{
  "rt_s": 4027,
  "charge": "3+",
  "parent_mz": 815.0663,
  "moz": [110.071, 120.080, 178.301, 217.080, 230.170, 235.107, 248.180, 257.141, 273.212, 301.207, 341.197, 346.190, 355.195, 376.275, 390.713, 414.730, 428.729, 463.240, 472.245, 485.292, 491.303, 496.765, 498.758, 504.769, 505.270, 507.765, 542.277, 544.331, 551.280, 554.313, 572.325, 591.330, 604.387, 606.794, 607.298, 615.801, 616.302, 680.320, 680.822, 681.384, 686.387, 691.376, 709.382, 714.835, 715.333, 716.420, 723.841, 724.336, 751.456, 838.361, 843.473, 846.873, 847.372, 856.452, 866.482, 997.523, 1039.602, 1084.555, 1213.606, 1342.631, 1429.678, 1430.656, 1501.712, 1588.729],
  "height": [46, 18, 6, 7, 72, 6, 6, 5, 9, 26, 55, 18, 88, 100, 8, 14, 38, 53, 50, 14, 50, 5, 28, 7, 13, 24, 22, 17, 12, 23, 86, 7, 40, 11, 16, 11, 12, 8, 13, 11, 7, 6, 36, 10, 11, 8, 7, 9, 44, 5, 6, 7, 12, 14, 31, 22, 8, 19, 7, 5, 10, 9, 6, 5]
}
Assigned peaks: 376.28 -> y(1) +K(tmt), 491.30 -> y(2) +D, 604.39 -> y(3) +L, 751.46 -> y(4) +F, 866.48 -> y(5) +D, 997.52 -> y(6) +M, 1084.56 -> y(7) +S, 1213.61 -> y(8) +E, 607.30 -> y(8)^2+, 1342.63 -> y(9) +E, 1429.68 -> y(10) +S, 715.33 -> y(10)^2+, 301.21 -> b(1) +(tmt)-A, 485.29 -> b(3) +PS, 572.33 -> b(4) +S, 709.38 -> b(5) +H, 355.20 -> b(5)^2+, 856.45 -> b(6) +F, 428.73 -> b(6)^2+, 472.25 -> b(7)^2+ +S, 507.77 -> b(8)^2+ +A, 551.28 -> b(9)^2+ +S, 615.80 -> b(10)^2+ +E, 680.32 -> b(11)^2+ +E, 723.84 -> b(12)^2+ +S, 846.87 -> b(14)^2+ +MD, 554.31 -> b(4)-H2O, 691.38 -> b(5)-H2O, 346.19 -> b(5)-H2O^2+, 463.24 -> b(7)-H2O^2+, 498.76 -> b(8)-H2O^2+, 542.28 -> b(9)-H2O^2+, 606.79 -> b(10)-H2O^2+, 714.84 -> b(12)-H2O^2+, 273.21 -> a(1), 544.33 -> a(4), 681.38 -> a(5), 217.08 -> int(SE), 235.11 -> int(FS), 110.07 -> imm(H), 120.08 -> imm(F), 230.17 -> whole tag, 616.30 -> b(10)^2+ isotope, 680.82 -> b(11)^2+ isotope, 847.37 -> b(14)^2+ isotope
Proposed peptide: (tmt)-APSSHFSASEESMDFLDK(tmt)
Match probability: 99%
Modified residues: a TMT 6/10/11-plex tag on the N-terminus and a TMT 6/10/11-plex tag on K18; Chemical formula: C101[13C]8H165N23[15N]2O36S; Calculated mass: 2442.1779 Da; Precursor mass error: -0.3 ppm; Share of listed intensity explained: 86%; Bond coverage: 16 of 17; From protein: Protein kinase C binding protein 1 (Zmynd8, Q80Y82); Protein positions: 478-495; Residues the ladder does not order: P2-S3

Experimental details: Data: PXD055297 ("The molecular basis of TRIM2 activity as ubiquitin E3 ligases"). The study covers Homo sapiens and Mus musculus. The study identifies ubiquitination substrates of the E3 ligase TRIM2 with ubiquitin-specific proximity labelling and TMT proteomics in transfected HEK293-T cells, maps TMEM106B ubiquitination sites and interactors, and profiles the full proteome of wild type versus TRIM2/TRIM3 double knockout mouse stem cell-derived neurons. Sample conditions: method: TMT isobaric labelling, high pH reversed-phase fractionation, nanoLC-MS/MS DDA; fraction: fraction 10. Protease for the digest: trypsin. Which fragmentation method? HCD.